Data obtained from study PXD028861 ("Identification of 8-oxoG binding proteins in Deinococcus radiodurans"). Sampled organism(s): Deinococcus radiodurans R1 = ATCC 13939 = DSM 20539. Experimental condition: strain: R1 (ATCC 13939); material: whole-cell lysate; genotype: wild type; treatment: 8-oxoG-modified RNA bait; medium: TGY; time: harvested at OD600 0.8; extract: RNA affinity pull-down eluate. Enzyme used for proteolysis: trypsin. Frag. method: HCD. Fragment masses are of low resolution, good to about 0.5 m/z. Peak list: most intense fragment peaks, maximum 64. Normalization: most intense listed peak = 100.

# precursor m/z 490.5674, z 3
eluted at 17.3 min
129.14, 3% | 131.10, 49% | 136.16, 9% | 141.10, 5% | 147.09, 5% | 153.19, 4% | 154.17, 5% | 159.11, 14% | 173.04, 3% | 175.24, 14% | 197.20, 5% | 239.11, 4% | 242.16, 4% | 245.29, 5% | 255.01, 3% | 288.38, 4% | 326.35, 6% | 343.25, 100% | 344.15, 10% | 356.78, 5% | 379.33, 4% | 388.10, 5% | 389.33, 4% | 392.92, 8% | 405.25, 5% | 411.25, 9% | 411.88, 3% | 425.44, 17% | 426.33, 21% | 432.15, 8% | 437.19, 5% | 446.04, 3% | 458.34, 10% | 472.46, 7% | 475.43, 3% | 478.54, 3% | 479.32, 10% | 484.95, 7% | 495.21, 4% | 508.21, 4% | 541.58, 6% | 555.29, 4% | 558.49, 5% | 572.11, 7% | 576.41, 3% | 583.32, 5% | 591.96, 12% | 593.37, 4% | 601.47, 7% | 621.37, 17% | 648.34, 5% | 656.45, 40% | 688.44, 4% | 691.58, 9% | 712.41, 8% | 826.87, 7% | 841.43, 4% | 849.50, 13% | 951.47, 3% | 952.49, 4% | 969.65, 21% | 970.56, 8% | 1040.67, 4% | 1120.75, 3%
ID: SAEGRPNHYDPAR
Confidence in the match: very strong
Competing matches: none
PTMs: none | Molecular formula: C61H92N22O21 | Monoisotopic mass: 1468.6807 Da | Precursor mass error: -0.2 ppm | Explained intensity: 58% | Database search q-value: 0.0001 | Organism: Deinococcus radiodurans | Measured neutral mass: 1468.680 Da | Residues whose order the peaks leave open: S1-A2, G4-R5, P6-N7, P11-A12
Assigned peaks:
175.24	y1
343.25	y3
458.34	y4
621.37	y5
969.65	y8
591.96	y10++
656.45	y11++
159.11	b2
712.41	b7
356.78	b7++
849.50	b8
425.44	b8++
648.34	b12++
952.49	y8-NH3
141.10	b2-H2O
131.10	a2
136.16	Imm-Y
970.56	y8 iso1